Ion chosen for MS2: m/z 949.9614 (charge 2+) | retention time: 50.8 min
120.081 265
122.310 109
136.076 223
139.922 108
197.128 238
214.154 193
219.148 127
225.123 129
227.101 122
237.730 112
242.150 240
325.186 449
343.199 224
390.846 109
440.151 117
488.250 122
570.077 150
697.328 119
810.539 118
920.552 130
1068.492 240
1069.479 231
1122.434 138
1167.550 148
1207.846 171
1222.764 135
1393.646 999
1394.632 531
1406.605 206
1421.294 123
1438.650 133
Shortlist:
* QLTYPEVTNTGNASFEK 90%
Molecular formula: C83H127N21O30
Calculated mass: 1897.9058 Da
Intensity explained: 54%
Bonds covered: 5 of 16
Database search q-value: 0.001
Measured neutral mass: 1897.908 Da
Order taken from the database: Q1-L2, P5-E6, T8-K17
Labelled peaks:
mz,ion
120.081,imm F
136.076,imm Y
214.154,a2
225.123,b2-NH3
227.101,int PE
242.150,b2
325.186,b3-H2O
343.199,b3
488.250,b4-H2O
697.328,y13²⁺
1068.492,y10
1167.550,y11
1393.646,y13

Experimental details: The sample was obtained from Bacillus amyloliquefaciens. For digestion, trypsin was used. Instrument used: Q Exactive.